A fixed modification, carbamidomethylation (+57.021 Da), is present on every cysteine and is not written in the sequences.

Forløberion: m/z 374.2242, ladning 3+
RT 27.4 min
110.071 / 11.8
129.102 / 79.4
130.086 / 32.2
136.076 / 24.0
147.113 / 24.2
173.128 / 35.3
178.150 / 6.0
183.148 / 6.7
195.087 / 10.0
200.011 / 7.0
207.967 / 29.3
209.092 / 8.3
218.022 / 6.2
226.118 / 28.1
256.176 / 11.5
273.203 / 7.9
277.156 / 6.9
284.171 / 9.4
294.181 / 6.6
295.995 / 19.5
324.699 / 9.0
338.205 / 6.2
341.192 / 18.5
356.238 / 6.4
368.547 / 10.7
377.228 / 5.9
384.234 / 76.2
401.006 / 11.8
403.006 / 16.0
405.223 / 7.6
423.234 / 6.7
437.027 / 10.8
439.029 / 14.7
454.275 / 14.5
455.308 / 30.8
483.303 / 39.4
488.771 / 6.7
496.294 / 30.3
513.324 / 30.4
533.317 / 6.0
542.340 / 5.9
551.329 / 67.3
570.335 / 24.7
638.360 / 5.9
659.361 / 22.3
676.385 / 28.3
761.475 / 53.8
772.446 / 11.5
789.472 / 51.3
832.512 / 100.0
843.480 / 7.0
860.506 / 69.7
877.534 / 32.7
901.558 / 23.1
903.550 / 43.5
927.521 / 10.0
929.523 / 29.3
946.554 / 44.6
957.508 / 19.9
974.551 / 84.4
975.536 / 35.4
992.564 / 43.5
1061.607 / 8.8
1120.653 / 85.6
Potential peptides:
* RISRYLANK, 99%
Elemental formula: C49H85N17O13
Calculated monoisotopic mass: 1119.6513 Da
Mass error: -0.5 ppm
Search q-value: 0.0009
From protein: Nucleolar protein 56 (NOP56, O00567)
Precursor neutral mass: 1119.651 Da
Assignments:
129.102 → y1-H2O
130.086 → y1-NH3
136.076 → immonium Y
147.113 → y1
368.547 → precursor-NH3³⁺
496.294 → b4-NH3
513.324 → b4
659.361 → b5-NH3
676.385 → b5
761.475 → a6
772.446 → b6-NH3
789.472 → b6
832.512 → a7
843.480 → b7-NH3
860.506 → b7
946.554 → a8
974.551 → b8
1120.653 → precursor

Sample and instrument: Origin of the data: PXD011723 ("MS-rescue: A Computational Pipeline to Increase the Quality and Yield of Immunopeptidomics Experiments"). The biological material was derived from Homo sapiens. Enzyme field: none; sample not digested. MS used: Orbitrap Fusion Lumos.